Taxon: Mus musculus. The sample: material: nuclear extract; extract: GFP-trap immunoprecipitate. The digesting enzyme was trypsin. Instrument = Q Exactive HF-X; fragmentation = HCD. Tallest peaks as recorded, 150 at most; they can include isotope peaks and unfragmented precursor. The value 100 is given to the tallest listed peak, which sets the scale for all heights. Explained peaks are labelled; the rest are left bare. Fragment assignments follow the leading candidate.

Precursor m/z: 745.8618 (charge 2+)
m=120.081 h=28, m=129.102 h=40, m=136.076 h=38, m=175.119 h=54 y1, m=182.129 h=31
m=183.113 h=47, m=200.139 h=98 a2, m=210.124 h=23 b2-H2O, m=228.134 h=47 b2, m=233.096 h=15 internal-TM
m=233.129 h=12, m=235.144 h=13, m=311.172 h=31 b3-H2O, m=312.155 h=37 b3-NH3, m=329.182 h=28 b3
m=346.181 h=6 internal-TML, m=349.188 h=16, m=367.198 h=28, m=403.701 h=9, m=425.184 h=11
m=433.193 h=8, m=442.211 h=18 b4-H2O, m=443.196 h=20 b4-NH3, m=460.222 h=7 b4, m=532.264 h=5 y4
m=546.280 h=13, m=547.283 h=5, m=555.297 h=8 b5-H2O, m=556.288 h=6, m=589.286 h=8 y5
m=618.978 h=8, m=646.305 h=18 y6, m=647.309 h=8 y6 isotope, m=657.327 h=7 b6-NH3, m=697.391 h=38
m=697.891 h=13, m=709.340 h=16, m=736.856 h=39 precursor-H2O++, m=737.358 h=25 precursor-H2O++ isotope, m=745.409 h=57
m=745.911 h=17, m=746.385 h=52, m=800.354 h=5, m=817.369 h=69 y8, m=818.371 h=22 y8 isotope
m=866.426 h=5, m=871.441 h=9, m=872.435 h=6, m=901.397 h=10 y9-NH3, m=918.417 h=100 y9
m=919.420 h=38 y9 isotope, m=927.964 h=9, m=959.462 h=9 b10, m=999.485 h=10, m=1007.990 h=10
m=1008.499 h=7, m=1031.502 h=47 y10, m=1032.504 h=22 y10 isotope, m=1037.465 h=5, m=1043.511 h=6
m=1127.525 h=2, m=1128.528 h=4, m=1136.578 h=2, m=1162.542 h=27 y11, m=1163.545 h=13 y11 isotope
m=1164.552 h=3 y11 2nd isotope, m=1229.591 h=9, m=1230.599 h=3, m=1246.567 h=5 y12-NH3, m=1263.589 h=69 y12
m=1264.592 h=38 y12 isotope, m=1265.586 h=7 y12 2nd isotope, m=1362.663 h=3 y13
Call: QVTMLTGNGGGWNR 99%
Elemental formula: C62H99N21O20S
Monoisotopic mass: 1489.7096 Da
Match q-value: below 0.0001